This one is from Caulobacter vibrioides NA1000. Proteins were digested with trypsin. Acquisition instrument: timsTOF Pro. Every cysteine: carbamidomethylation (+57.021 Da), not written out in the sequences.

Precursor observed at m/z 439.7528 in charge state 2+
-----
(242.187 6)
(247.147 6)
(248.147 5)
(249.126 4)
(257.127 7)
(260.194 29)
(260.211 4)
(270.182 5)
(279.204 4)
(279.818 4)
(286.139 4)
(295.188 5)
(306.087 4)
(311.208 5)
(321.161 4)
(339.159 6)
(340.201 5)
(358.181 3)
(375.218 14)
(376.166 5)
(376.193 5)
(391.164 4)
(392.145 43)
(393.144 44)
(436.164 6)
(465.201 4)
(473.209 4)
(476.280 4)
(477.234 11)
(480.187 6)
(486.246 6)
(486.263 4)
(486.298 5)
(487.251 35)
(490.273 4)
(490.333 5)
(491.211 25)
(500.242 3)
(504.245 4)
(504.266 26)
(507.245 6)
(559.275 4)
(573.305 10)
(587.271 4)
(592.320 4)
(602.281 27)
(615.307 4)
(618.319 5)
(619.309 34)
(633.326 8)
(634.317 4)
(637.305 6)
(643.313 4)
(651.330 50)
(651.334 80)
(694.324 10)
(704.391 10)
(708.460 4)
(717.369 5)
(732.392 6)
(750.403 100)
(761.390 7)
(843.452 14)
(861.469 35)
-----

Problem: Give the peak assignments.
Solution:
260.194 → y2
504.266 → y4
651.334 → y5
750.403 → y6
619.309 → b5
732.392 → b6
242.187 → y2-H2O
633.326 → y5-H2O
487.251 → b4-NH3
602.281 → b5-NH3
392.145 → int FED
491.211 → int VFED

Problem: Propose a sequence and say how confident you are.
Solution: KVFEDLK
Probability correct: 99%
Could also be: -

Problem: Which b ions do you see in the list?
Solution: b5 and b6.

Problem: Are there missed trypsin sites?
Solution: The sequence shows 1: after K1.